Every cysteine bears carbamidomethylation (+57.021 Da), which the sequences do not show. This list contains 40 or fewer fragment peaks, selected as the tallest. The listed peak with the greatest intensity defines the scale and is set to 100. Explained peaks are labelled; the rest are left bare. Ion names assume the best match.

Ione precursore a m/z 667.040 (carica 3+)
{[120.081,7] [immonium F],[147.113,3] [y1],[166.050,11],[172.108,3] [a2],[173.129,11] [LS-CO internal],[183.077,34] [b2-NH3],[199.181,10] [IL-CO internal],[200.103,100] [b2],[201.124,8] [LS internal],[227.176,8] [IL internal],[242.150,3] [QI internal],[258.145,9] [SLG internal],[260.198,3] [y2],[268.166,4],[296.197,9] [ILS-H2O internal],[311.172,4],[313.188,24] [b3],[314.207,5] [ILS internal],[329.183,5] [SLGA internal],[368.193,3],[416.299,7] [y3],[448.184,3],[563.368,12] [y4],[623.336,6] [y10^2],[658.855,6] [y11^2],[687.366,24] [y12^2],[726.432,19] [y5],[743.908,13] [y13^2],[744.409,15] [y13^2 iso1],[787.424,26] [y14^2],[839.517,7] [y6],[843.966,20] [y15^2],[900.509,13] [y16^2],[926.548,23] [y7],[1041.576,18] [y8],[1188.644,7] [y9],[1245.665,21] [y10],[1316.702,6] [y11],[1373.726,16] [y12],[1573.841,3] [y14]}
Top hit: AQILSLGAGFDSLYFRLK
Assignment confidence: 99%
Not ruled out: none
Monoisotopic mass: 1998.0938 Da
Bonds covered: 16 of 17
Protein match: tRNA wybutosine-synthesizing protein 4 (LCMT2, O60294)
Residues: 83-100
Protein's organism: Homo sapiens
Observed mass: 1998.098 Da

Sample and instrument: The sample was obtained from Homo sapiens. The digest was prepared with trypsin. Fragmented by HCD.